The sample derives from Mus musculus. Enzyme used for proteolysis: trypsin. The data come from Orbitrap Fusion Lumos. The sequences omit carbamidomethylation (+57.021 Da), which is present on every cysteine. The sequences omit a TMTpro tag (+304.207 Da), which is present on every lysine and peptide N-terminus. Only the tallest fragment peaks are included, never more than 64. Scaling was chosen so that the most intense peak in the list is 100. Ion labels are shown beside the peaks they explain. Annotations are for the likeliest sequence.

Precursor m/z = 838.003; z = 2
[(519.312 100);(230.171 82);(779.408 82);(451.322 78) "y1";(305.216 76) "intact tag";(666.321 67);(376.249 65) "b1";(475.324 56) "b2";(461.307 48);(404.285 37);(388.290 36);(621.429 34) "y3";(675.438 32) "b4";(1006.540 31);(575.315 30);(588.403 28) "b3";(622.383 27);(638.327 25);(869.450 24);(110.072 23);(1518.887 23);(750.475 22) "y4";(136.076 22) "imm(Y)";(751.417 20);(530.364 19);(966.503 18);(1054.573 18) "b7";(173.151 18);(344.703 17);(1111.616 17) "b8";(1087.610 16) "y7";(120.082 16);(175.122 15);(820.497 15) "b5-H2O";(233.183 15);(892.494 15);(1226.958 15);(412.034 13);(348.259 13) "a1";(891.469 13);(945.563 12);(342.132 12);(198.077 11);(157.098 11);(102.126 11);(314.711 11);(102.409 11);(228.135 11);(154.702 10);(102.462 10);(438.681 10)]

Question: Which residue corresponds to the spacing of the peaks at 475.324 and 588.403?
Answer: A difference of 113.079 is observed; it matches leucine or isoleucine (L/I), residue mass 113.084.

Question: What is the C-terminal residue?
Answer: K (lysine).

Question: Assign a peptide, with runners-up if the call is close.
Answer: AVLSYSEGLK [99%]

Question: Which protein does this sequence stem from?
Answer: Tetratricopeptide repeat protein 4 (Ttc4, Q8R3H9), residues 98 to 107.

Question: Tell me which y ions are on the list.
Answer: y1, y3, y4 and y7.

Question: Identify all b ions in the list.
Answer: b1, b2, b3, b4, b7 and b8.

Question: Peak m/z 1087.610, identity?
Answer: Assignment for m/z 1087.610: y7, i.e. the last 7 residues (SYSEGLK), charge 1+.